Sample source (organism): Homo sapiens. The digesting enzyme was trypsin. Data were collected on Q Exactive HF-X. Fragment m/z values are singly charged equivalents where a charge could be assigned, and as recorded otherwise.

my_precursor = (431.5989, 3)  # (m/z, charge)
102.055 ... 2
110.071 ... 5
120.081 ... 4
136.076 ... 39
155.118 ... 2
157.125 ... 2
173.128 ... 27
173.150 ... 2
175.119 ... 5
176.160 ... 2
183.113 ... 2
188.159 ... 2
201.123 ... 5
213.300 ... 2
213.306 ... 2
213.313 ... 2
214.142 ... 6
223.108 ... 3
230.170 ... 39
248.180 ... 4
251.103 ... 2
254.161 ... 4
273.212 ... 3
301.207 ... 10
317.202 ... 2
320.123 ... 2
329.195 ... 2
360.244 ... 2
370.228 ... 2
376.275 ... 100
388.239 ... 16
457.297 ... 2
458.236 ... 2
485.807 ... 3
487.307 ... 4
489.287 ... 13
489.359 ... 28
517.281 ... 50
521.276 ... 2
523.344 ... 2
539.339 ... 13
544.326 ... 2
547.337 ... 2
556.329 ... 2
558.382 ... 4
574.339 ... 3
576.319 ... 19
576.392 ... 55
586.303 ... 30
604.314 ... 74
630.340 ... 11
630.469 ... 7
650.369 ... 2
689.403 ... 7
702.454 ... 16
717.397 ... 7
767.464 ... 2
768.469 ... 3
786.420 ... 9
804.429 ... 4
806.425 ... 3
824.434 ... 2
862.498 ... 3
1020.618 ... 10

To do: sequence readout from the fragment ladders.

Since the precursor at m/z 431.5989 has charge 3+, its neutral mass is 1291.775 Da.

y ladder as read from the C-terminus, with water plus a proton (19.018) as the base:
y1 376.275: +357.257 = K(+229.16)
y2 489.359: +113.084 = L/I
y3 576.392: +87.033 = S
What remains between the final y ion and the whole peptide (MH+)? 716.39 = a gap that this step does not resolve

b series (read from the N-terminus; start 1.007, a proton):
b1 301.207: +300.200 = A with the terminal +229.16
b2 388.239: +87.032 = S
b3 517.281: +129.042 = E
b4 604.314: +87.033 = S
b5 717.397: +113.083 = L/I
b6 804.429: +87.032 = S
MH+ minus water minus the last b ion: 470.34 = a gap that could be K(+229.16) + L/I

Peptide matched to the spectrum: [TMT6plex]-ASESISLK[TMT6plex], computed mass 1291.775 Da. Telling L from I takes more than these masses.

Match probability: 0.99
Labelled peaks:
m/z 376.275: y1 +K[TMT6plex]
m/z 489.359: y2 +L
m/z 576.392: y3 +S
m/z 301.207: b1 +[TMT6plex]-A
m/z 388.239: b2 +S
m/z 517.281: b3 +E
m/z 604.314: b4 +S
m/z 717.397: b5 +I
m/z 804.429: b6 +S
m/z 558.382: y3-H2O
m/z 370.228: b2-H2O
m/z 586.303: b4-H2O
m/z 786.420: b6-H2O
m/z 273.212: a1
m/z 360.244: a2
m/z 489.287: a3
m/z 576.319: a4
m/z 689.403: a5
m/z 173.128: int. SI-CO
m/z 183.113: int. SI-H2O
m/z 201.123: int. SI
m/z 102.055: immonium E
m/z 230.170: whole tag